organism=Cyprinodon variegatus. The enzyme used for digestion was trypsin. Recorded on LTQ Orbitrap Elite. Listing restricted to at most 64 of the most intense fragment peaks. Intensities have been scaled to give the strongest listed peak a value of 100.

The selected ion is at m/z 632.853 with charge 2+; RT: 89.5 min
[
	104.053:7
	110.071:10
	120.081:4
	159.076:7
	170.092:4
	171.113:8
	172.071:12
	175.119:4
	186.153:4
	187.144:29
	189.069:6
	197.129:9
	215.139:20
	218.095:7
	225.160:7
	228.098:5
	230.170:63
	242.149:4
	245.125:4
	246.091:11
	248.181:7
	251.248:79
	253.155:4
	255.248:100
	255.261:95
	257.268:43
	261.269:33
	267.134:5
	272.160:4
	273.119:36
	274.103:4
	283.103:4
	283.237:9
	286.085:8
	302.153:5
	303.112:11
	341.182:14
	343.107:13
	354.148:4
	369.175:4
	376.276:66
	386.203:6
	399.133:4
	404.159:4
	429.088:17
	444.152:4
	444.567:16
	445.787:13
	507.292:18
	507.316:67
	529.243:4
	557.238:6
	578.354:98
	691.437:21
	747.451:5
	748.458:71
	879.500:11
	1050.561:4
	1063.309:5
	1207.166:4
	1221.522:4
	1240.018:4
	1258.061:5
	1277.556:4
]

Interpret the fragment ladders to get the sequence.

From precursor m/z 632.853 and charge 2+, the neutral mass comes to 1263.691 Da.

The y ladder begins at 19.018 (water plus a proton) and is read from the C-terminus:
y1 376.276: +357.258 = K(+229.16)
y2 507.316: +131.040 = M
y3 578.354: +71.038 = A
y4 691.437: +113.083 = L/I
y5 748.458: +57.021 = G
y6 879.500: +131.042 = M
y8 1050.561: +171.061 = a gap, perhaps G + N
From the last y ion up to MH+: 214.14 = a gap, perhaps L/I + T

From the N-terminus, the b series, with one proton (1.007) as its origin:
b2 215.139: +214.132 = a gap, perhaps L/I + T
b3 272.160: +57.021 = G
b4 386.203: +114.043 = N

The steps fix {214.132}GNMGLAMK[+229.1629], where a mass stands for residues that they leave open. I and L are not distinguished.

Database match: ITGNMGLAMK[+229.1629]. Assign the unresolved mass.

IT weighs 214.132, for the gap of 214.132.
The peptide's calculated mass is 1263.688 Da.

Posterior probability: 0.99
Peak assignments: y1 at 376.28; y2 at 507.32; y3 at 578.35; y4 at 691.44; y5 at 748.46; y6 at 879.50; y8 at 1050.56; b2 at 215.14; b3 at 272.16; b4 at 386.20; b2-H2O at 197.13; b4-NH3 at 369.18; b6-NH3 at 557.24; a2 at 187.14; internal GLA at 242.15; internal TGN at 273.12; internal MGL at 302.15; internal GNM at 303.11; internal TGNM at 404.16; imm M at 104.05; whole tag at 230.17